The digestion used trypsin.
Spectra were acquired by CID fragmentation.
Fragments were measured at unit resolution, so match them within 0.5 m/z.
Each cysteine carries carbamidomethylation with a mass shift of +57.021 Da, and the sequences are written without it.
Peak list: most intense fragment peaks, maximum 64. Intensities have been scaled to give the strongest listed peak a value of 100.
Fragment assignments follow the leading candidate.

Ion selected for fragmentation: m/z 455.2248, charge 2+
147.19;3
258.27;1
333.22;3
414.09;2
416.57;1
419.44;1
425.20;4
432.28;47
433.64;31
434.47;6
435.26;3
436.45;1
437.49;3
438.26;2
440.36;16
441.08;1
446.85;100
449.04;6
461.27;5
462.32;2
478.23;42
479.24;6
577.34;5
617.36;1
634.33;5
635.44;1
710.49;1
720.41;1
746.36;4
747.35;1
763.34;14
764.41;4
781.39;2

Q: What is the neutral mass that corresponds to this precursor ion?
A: Applying (m/z − 1.00728) × 2 yields 908.435 Da.

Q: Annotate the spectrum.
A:
147.19	y1 +K
333.22	y3 +GE
432.28	y4 +V
478.23	b3 +(carb)-RYD
577.34	b4 +V
634.33	b5 +G
763.34	b6 +E
461.27	b3-NH3
746.36	b6-NH3
462.32	b3-NH3 M+1
479.24	b3 M+1
635.44	b5 M+1
747.35	b6-NH3 M+1
764.41	b6 M+1

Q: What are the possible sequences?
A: (carb)-RYDVGEK
How sure: 0.90
Could also be: none

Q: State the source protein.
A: UTP--glucose-1-phosphate uridylyltransferase (gtaB, Q05852), residues 252 to 258 (shared; other genes: 1).

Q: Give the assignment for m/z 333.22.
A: Peak m/z 333.22 -> y3: the last 3 residues (GEK), charge 1+.

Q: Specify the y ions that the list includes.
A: y1, y3 and y4.